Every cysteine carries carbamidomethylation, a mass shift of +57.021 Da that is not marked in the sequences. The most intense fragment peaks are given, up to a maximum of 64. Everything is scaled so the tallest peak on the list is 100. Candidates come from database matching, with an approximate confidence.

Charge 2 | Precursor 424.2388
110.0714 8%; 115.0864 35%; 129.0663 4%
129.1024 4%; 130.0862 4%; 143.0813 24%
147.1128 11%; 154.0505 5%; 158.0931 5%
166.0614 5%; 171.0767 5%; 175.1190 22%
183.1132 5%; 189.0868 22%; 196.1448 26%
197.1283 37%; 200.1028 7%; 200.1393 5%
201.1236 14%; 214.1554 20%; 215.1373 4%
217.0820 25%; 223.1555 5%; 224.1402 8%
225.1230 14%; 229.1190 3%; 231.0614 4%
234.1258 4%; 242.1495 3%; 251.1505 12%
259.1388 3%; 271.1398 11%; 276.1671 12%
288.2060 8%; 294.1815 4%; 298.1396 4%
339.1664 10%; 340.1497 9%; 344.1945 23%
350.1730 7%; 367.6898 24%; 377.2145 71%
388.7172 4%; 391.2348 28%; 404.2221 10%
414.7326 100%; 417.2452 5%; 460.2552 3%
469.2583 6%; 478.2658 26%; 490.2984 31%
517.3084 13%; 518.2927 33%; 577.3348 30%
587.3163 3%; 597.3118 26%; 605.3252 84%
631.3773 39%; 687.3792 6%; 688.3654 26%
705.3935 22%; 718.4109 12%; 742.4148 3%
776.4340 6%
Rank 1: AAQVSPFK
Confidence: secure
PTMs: none; Elemental formula: C39H62N10O11; Cleavages seen: 7 of 7; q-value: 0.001; Precursor neutral mass: 846.463 Da
Fragment assignments:
a(2): 115.0864
y(5): 577.3348
y(3): 391.2348
y(6)-NH3: 688.3654
y(4): 478.2658
b(2): 143.0813
y(6)-H2O²⁺: 344.1945
y(6): 705.3935
y(1): 147.1128
b(3): 271.1398
y(7): 776.4340
y(6)-H2O: 687.3792
y(1)-H2O: 129.1024
y(1)-NH3: 130.0862
y(7)²⁺: 388.7172
y(2): 294.1815
y(4)-H2O: 460.2552

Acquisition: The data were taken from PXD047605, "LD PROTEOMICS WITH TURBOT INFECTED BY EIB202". The sample analysed here came from Scophthalmus maximus. Sample details: material: liver lipid droplets; time: 48 hours post-injection; treatment: PBS injection (control). The peptides come from proteins digested with trypsin. Spectra were recorded on Q Exactive HF using HCD fragmentation.